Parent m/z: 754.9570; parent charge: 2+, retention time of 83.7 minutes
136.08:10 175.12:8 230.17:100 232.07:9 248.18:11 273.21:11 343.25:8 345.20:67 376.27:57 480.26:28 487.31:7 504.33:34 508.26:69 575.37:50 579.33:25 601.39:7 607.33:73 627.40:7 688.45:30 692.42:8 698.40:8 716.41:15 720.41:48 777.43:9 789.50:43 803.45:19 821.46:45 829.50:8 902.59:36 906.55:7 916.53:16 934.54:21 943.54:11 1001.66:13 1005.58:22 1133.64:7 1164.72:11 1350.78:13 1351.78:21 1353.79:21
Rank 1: [TMT6plex]-DYVLTLAQK[TMT6plex], probability 99%
Chemical formula: C64[13C]8H119N13[15N]2O19
Calculated mass: 1507.9016 Da
Precursor error: -1.4 ppm
Backbone bonds with an ion: 8 of 8
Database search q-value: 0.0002
Protein match: ABC transporter (Atet, Q9UAF0)
Location: 423-431
Species: Drosophila melanogaster
Precursor neutral mass: 1507.899 Da
Order not shown by the fragments: none
Assigned peaks:
136.08 10 imm. Y
175.12 8 n/a
230.17 100 tag ion
232.07 9 n/a
248.18 11 n/a
273.21 11 n/a
343.25 8 n/a
345.20 67 b1+
376.27 57 y1+
480.26 28 a2+
487.31 7 y2-NH3+
504.33 34 y2+
508.26 69 b2+
575.37 50 y3+
579.33 25 a3+
601.39 7 n/a
607.33 73 b3+
627.40 7 n/a
688.45 30 y4+
692.42 8 a4+
698.40 8 n/a
716.41 15 n/a
720.41 48 b4+
777.43 9 n/a
789.50 43 y5+
803.45 19 b5-H2O+
821.46 45 b5+
829.50 8 n/a
902.59 36 y6+
906.55 7 a6+
916.53 16 b6-H2O+
934.54 21 b6+
943.54 11 n/a
1001.66 13 y7+
1005.58 22 b7+
1133.64 7 b8+
1164.72 11 y8+
1350.78 13 n/a
1351.78 21 n/a
1353.79 21 n/a

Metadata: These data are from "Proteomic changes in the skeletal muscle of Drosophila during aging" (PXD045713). This sample is of Drosophila melanogaster origin. Recorded for this sample: run type: fraction series; strain: w1118; material: thorax (skeletal muscle), male; mixed conditions: age 1 week and 8 weeks; fraction: 2. Protease used: trypsin. Tandem mass spectra were obtained on Orbitrap Fusion by means of HCD fragmentation.